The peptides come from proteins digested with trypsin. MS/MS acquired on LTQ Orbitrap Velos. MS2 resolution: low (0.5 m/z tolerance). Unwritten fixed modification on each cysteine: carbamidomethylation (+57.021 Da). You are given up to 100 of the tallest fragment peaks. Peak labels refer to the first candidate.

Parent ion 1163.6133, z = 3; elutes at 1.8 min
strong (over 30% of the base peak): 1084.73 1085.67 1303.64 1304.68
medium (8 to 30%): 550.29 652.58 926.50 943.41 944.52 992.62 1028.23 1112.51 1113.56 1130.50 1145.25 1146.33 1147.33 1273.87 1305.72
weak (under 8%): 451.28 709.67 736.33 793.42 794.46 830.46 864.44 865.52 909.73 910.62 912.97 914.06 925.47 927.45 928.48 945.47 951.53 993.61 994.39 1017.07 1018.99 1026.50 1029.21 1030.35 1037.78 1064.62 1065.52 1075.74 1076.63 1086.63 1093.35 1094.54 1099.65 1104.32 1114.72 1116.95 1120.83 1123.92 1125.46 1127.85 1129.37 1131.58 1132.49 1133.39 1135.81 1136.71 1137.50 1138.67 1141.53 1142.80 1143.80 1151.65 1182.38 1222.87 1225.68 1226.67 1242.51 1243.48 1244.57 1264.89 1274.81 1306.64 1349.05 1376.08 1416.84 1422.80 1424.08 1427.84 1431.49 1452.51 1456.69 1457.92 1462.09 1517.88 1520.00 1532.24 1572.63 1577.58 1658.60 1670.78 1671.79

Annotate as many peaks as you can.
451.28 y(3)
550.29 y(4)
652.58 y(12)(2+)
736.33 y(6)
793.42 y(7)
794.46 y(7) isotope
830.46 b(8)
864.44 y(8)
865.52 y(8) isotope
925.47 b(9)-18
926.50 b(9)-17
927.45 b(9)-17 isotope
943.41 b(9)
944.52 b(9) isotope
992.62 y(9)
993.61 y(9) isotope
1017.07 y(19)(2+)
1028.23 b(20)-18(2+)
1084.73 b(21)-18(2+)
1141.53 b(11)
1242.51 b(12)
1273.87 y(24)(2+)
1303.64 y(12)
1304.68 y(12) isotope
1416.84 y(13)
1456.69 b(14)
1517.88 y(14)
1670.78 b(16)

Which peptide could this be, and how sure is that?
ALENSLSDLPTTTLTLTAETLPDVQAGSVVLYR
P(correct): 99%

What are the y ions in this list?
y3, y4, y6, y7, y8, y9, y12, y13, y14, y19 and y24.

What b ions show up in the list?
b8, b9, b11, b12, b14 and b16.